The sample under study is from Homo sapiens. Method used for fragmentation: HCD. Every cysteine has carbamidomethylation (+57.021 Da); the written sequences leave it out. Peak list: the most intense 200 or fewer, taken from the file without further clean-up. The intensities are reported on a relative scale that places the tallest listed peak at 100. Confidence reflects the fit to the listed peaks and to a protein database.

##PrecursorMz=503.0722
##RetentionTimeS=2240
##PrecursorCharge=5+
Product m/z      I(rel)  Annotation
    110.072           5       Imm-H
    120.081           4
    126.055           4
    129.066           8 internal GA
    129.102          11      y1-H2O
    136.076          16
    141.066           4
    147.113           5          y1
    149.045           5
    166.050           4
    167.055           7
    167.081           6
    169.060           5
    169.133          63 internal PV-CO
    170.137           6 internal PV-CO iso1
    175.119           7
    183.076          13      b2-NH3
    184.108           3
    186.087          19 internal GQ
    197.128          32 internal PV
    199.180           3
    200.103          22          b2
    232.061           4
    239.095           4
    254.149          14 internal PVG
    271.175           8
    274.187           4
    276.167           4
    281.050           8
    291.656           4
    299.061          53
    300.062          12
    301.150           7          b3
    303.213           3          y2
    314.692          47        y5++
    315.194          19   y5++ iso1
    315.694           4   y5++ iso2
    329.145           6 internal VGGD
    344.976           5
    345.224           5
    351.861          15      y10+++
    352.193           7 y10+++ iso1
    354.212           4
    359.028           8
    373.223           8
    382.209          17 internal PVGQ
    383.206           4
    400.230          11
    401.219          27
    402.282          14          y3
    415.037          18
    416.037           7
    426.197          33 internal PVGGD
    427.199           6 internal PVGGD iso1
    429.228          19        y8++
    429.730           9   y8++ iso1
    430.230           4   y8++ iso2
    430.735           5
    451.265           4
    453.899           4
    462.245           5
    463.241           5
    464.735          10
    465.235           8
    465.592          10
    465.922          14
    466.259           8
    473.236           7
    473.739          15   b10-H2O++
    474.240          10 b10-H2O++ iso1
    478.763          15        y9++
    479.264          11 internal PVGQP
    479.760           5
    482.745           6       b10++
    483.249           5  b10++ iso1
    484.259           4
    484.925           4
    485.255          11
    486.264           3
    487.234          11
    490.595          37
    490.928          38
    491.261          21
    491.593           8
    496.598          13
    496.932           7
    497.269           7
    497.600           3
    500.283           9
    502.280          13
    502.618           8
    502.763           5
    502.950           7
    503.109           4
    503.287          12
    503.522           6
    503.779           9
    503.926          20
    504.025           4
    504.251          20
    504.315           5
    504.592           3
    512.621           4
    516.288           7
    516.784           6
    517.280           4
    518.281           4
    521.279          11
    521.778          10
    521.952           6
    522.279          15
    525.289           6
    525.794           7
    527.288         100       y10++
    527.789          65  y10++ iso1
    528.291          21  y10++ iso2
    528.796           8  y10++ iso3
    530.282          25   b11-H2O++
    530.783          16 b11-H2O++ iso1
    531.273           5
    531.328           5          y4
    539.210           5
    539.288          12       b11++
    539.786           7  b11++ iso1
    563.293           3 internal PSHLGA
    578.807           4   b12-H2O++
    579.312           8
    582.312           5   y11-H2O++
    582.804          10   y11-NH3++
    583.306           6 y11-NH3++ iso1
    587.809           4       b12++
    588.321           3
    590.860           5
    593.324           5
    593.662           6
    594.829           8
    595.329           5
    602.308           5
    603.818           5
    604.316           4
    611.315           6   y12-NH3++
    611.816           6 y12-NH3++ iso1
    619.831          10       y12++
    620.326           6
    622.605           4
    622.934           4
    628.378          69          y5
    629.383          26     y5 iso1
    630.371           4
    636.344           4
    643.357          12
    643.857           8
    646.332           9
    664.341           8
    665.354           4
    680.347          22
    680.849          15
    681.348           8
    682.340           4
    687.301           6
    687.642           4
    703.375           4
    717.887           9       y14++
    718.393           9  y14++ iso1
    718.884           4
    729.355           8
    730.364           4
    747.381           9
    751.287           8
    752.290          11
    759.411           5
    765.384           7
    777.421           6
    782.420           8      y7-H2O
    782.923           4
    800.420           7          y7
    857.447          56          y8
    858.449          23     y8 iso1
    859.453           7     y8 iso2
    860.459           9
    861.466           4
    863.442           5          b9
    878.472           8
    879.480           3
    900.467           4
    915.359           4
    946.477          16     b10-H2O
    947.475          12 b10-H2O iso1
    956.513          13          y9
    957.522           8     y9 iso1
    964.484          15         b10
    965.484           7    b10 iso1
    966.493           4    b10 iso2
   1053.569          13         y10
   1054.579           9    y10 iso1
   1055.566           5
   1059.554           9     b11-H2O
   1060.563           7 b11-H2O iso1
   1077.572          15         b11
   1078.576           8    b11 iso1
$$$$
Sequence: AQTPSHLGATLPVGQPVGGDPEVRK (confidence 0.99)
Modified residues: none | Elemental formula: C109H179N33O35 | Error: +0.2 ppm | Bond coverage: 16 of 24